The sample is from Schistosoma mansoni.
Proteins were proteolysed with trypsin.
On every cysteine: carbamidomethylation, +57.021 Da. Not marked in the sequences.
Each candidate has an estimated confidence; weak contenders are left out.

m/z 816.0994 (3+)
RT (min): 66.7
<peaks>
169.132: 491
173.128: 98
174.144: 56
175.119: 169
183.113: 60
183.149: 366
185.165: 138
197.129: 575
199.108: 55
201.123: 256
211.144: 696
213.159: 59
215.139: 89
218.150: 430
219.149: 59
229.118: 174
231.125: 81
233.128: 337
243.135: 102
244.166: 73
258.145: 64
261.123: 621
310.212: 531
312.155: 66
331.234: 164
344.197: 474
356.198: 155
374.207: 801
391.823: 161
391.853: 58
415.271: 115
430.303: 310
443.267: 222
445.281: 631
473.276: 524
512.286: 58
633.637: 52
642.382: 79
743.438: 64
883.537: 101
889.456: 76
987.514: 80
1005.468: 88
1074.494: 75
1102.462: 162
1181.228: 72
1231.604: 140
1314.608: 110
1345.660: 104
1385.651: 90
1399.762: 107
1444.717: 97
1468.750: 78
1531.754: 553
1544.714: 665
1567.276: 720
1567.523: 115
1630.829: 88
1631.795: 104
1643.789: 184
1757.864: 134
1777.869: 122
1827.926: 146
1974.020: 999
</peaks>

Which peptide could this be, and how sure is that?
YPLVPVFVSVDSERDTPDVLAK - 99%

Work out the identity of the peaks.
y2-NH3	201.12
y2	218.15
a2	233.13
b2	261.12
int. PLV	310.21
int. PDV	312.16
y3	331.23
int. PVF	344.20
b3-H2O	356.20
b3	374.21
y4	430.30
int. VPVF	443.27
a4	445.28
b4	473.28
y6	642.38
y16^2	889.46
y18^2	987.51
y12	1345.66
y13	1444.72
y14	1531.75
y15	1630.83
y18	1974.02

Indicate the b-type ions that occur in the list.
b2, b3 and b4.